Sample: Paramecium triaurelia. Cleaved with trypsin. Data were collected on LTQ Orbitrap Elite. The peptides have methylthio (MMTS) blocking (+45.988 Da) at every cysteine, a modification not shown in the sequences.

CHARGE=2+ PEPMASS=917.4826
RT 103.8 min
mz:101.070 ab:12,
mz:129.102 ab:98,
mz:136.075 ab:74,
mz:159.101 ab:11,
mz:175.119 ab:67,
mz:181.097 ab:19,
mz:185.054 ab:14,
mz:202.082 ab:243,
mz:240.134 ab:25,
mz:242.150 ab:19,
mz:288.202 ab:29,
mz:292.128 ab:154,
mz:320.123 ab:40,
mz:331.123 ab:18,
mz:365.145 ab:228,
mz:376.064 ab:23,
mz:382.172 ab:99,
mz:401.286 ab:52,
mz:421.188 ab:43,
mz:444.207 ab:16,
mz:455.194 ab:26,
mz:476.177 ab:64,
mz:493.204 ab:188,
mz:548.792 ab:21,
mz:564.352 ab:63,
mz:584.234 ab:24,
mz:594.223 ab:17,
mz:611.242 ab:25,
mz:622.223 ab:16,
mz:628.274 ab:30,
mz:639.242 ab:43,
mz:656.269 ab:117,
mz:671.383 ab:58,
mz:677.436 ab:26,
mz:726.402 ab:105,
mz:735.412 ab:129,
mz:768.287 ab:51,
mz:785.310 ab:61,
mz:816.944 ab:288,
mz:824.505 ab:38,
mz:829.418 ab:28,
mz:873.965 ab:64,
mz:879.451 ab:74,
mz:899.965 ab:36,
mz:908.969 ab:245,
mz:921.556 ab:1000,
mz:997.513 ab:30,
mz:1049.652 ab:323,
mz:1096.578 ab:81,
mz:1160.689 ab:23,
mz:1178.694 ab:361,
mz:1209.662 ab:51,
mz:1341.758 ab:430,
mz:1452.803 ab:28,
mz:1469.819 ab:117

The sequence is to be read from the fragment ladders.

Precursor m/z 917.4826 at 2+ works out to 1832.951 Da neutral mass.

y series | from C-terminus | start H2O + H+ (19.018):
y1 175.119: +156.101 = R
y2 288.202: +113.083 = L/I
y3 401.286: +113.084 = L/I
y4 564.352: +163.066 = Y
y5 677.436: +113.084 = L/I
y6 824.505: +147.069 = F
y7 921.556: +97.051 = P
y8 1049.652: +128.096 = K
y9 1178.694: +129.042 = E
y10 1341.758: +163.064 = Y
y11 1469.819: +128.061 = Q
How far from the last y ion to MH+? 364.14 = an open gap

Reading from the N-terminal end, the b series starts at a proton (1.007):
b2 202.082: +201.075 = perhaps N + S (order unknown)
b3 365.145: +163.063 = Y
b4 493.204: +128.059 = Q
b5 656.269: +163.065 = Y
b6 785.310: +129.041 = E

So far the sequence reads [201.075]YQYEKPFLYLLR, with masses in place of the unread parts. L is written for L/I.

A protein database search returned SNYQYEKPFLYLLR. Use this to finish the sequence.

SN accounts for the 201.075 gap (calc. 201.075).
Peptide mass: 1832.946 Da (calculated).

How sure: 99%
Peak labels: 101.07 immonium Q; 136.08 immonium Y; 175.12 y1; 185.05 b2-17; 202.08 b2; 288.20 y2; 292.13 YQ internal; 365.15 b3; 401.29 y3; 455.19 YQY internal; 476.18 b4-17; 493.20 b4; 564.35 y4; 584.23 YQYE internal; 628.27 a5; 639.24 b5-17; 656.27 b5; 671.38 y10^2+; 677.44 y5; 726.40 y11-18^2+; 735.41 y11^2+; 768.29 b6-17; 785.31 b6; 816.94 y12^2+; 824.51 y6; 873.97 y13^2+; 908.97 parent-17^2+; 921.56 y7; 1049.65 y8; 1160.69 y9-18; 1178.69 y9; 1341.76 y10; 1452.80 y11-17; 1469.82 y11